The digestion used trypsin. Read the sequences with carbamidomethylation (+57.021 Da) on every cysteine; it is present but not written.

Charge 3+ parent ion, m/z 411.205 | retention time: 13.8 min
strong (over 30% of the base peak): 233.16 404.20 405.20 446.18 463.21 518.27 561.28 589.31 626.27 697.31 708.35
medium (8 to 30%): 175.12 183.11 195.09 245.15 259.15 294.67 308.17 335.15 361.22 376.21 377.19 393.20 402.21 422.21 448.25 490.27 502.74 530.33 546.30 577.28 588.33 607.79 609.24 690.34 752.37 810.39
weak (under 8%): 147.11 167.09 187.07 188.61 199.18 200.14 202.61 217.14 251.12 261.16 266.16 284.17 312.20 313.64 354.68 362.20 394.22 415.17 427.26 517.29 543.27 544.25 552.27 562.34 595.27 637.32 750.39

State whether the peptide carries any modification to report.
No, nothing to report.

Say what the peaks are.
{"175.12": "y1 +R", "335.15": "y2 +C", "463.21": "y3 +Q", "626.27": "y4 +Y", "313.64": "y4^2", "697.31": "y5 +A", "810.39": "y6 +L", "502.74": "y8^2 +GH", "552.27": "y9^2 +V", "422.21": "b4", "446.18": "y3-17", "609.24": "y4-17", "404.20": "b4-18", "202.61": "b4-18^2", "517.29": "b5-18", "518.27": "b5-17", "259.15": "b5-18^2", "588.33": "b6-18", "589.31": "b6-17", "294.67": "b6-18^2", "752.37": "b7-17", "200.14": "a2", "405.20": "precursor-18^3", "167.09": "internal-GH-28", "195.09": "internal-GH", "308.17": "internal-GHL"}

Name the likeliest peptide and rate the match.
QVGHLAYQCR
Estimated probability: 0.99
Other possibilities: none close